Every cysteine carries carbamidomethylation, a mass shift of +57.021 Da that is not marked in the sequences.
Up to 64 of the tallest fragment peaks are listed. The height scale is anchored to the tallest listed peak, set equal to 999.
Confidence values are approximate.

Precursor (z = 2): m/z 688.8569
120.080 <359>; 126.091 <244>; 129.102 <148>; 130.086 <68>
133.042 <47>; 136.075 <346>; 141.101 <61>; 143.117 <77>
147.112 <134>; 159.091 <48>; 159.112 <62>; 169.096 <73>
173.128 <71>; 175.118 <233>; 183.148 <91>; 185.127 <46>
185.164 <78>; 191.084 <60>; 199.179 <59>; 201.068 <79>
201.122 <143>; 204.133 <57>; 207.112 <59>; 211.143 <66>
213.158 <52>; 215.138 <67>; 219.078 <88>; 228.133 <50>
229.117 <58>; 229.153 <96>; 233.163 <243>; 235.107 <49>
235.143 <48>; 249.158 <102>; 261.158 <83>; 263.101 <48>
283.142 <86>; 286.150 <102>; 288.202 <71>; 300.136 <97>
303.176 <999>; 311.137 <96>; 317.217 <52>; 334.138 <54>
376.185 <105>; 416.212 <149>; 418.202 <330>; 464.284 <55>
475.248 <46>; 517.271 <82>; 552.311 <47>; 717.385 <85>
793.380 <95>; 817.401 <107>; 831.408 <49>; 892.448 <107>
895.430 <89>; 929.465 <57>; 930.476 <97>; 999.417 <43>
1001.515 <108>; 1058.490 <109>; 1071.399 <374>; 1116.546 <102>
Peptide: IFDALNDIDNVK
Match probability: 99%
Could also be: none
Mods: none
Chemical formula: C61H97N15O21
Theoretical neutral mass: 1375.6983 Da
Error: +0.7 ppm
Intensity explained: 23%
Cleavages seen: 6 of 11
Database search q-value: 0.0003
Order not shown by the fragments: I1-F2, N6-I8, D9-V11
Interpreted peaks: 120.080 Imm-F | 129.102 y1-H2O+ | 130.086 y1-NH3+ | 147.112 y1+ | 229.153 y2-NH3+ | 233.163 a2+ | 261.158 b2+ | 334.138 int(FDA) | 376.185 b3+ | 475.248 y4+ | 817.401 y7+ | 930.476 y8+ | 1001.515 y9+ | 1116.546 y10+

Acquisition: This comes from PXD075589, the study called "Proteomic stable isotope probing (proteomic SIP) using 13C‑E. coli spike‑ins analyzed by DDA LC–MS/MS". Fecal and culture pellets lysed in SDS/DTT with sonication, TCA/acetone precipitation, urea resolubilisation, iodoacetamide alkylation, FASP trypsin digestion, desalting; spike-in mixes analysed by nanoLC-MS/MS (XSelect CSH C18) on Orbitrap Fusion in DDA mode. Sample details: organism: mouse gut microbiome with Escherichia coli spike-in; material: feces peptides spiked with E. coli peptides; treatment: 13C-labeled E. coli peptide spike-in; dose: 50 atom% 13C. Protease used: trypsin. Instrument used: Orbitrap Fusion. Fragmentation used: HCD.